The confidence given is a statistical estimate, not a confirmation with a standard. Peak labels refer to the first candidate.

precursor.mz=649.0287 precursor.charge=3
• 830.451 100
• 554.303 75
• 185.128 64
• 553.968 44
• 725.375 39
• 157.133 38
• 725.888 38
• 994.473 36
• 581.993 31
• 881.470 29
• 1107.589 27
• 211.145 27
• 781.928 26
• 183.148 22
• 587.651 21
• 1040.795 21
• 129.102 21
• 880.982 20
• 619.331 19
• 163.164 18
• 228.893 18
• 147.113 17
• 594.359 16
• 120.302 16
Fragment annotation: y1 147.113; y9 994.473; y10 1107.589; y13++ 725.375; y14++ 781.928; y15++ 830.451; y15+++ 553.968; y16++ 880.982; y16+++ 587.651; b2 185.128; y1-H2O 129.102; a2 157.133; PI-CO internal 183.148; PI internal 211.145; y15+++ isotope 554.303
ID: ALTPIVDKLSEEMSGKVK (confidence 0.90)
Modified residues: none; Molecular formula: C85H149N21O28S; Theoretical neutral mass: 1944.0602 Da; Intensity explained: 74%; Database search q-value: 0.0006; Protein match: Thioredoxin (trxA, A0A4P9C9U5); Location: 35-52; Residues whose order the peaks leave open: A1-L2, V6-K8, S10-V17

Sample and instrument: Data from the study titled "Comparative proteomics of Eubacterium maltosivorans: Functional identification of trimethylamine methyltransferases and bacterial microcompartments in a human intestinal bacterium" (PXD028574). In terms of species, the sample is from Eubacterium maltosivorans. Cell pellets were sonicated, reduced (DTT), denatured (urea), alkylated (acrylamide), cleaned up by PAC on speedbeads, trypsin-digested overnight; peptides analysed by nanoLC-MS/MS on an Orbitrap Exploris 480. Recorded for this sample: material: cells; medium: basal medium with 2.5 g/L peptone and 2.5 g/L yeast extract; treatment: carnitine; dose: 20 mM; time: late exponential phase. The protease used was trypsin. Acquisition: HCD on Orbitrap Exploris 480.